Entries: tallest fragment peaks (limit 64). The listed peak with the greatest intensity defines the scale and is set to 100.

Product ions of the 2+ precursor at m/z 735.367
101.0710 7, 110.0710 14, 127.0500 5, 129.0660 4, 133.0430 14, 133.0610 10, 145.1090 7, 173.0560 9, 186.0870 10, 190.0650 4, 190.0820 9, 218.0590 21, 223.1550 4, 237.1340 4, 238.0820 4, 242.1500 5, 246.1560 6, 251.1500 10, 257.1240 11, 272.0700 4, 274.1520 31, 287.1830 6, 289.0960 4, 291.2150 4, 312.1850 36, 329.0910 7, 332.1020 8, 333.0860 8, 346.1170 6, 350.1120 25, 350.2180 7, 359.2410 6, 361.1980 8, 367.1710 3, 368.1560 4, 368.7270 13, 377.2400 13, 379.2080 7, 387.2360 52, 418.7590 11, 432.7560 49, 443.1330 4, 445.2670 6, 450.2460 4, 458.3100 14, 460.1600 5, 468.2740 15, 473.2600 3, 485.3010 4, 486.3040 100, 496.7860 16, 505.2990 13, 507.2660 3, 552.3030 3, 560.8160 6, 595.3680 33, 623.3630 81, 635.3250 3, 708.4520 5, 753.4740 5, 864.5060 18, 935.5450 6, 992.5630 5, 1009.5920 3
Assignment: (+144.10)-EIVHIQAGQC(+57.02)GN 0.50; or (+144.10)-EIVHLQAGQC(+57.02)GN 0.50
I/L variants: identical fragment masses.
Measured neutral mass: 1468.719 Da
Peaks accounted for (first sequence): y(1) (133.0610) | y(2) (190.0820) | y(3) (350.1120) | b(1) (274.1520) | b(2) (387.2360) | b(3) (486.3040) | b(4) (623.3630) | b(6) (864.5060) | b(6)^2 (432.7560) | b(7) (935.5450) | b(7)^2 (468.2740) | b(8) (992.5630) | b(8)^2 (496.7860) | b(9)^2 (560.8160) | y(2)-17 (173.0560) | y(3)-18 (332.1020) | y(3)-17 (333.0860) | y(4)-18 (460.1600) | b(9)-17^2 (552.3030) | a(1) (246.1560) | a(2) (359.2410) | a(3) (458.3100) | a(4) (595.3680) | int AG (129.0660) | int GQ (186.0870) | int C(+57.02)G-28 (190.0650) | int C(+57.02)G (218.0590) | int HI-28 (223.1550) | int VH (237.1340) | int IQ (242.1500) | int HI (251.1500) | int QAG (257.1240) | int QC(+57.02) (289.0960) | int GQC(+57.02) (346.1170) | int IVH (350.2180) | int HIQ (379.2080) | int HIQA (450.2460) | imm Q (101.0710) | imm H (110.0710) | imm C(cam) (133.0430) | cleaved tag (145.1090)

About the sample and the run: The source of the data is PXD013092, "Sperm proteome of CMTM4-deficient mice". Origin (species): Mus musculus. The sample: material: sperm; itraq mix: Cmtm4 knockout and wild type. The peptides result from digestion with trypsin. The peptides were measured on Q Exactive.